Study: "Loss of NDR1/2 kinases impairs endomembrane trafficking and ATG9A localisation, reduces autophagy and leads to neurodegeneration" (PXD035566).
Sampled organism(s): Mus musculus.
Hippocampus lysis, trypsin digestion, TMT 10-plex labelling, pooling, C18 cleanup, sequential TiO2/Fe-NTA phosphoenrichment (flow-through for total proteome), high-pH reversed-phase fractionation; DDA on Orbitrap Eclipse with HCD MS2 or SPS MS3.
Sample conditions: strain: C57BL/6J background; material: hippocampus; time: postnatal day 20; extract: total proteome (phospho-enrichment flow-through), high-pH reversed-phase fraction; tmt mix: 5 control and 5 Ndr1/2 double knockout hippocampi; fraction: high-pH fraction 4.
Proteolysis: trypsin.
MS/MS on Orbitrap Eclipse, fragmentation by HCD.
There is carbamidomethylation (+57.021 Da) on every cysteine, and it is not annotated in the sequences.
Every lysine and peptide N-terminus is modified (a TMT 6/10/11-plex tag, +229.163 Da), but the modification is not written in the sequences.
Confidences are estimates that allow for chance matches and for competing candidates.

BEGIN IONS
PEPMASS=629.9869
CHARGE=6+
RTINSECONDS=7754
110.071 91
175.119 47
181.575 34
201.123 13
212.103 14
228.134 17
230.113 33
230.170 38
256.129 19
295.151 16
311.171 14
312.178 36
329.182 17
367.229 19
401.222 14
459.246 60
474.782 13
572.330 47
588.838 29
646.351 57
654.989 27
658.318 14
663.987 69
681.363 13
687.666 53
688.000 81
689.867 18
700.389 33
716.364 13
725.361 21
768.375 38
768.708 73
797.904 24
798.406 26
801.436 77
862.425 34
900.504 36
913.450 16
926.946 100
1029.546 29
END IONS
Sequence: HLNRPTLDDSSEEEHAIEITTQEVTQLFHR (0.99)
Modified residues: only the fixed ones; Molecular formula: C159[13C]4H257N46[15N]O56; Intensity explained: 91%; Backbone bonds with an ion: 20 of 29; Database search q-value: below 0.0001; From protein: Syntaxin-16 (Stx16, Q8BVI5); Taxon: Mus musculus
What each peak is: 926.946 = b14++; 110.071 = immonium H; 688.000 = b16+++ iso1; 801.436 = y6+; 768.708 = b18+++ iso1; 663.987 = b15+++; 459.246 = y3+; 646.351 = b9++; 687.666 = b16+++; 572.330 = y4+; 175.119 = y1+; 768.375 = b18+++; 230.170 = whole tag; 312.178 = y2+; 900.504 = y7+; 862.425 = b13++; 700.389 = y5+; 230.113 = internal TQ; 1029.546 = y8+; 588.838 = b8++; 798.406 = b12++ iso1; 797.904 = b12++; 725.361 = b17+++; 367.229 = b1+; 689.867 = b10++; 329.182 = internal VTQ; 228.134 = internal LN; 295.151 = y2-NH3+; 212.103 = internal TQ-H2O; 401.222 = y6++; 311.171 = internal VTQ-H2O; 474.782 = b6++; 201.123 = internal VT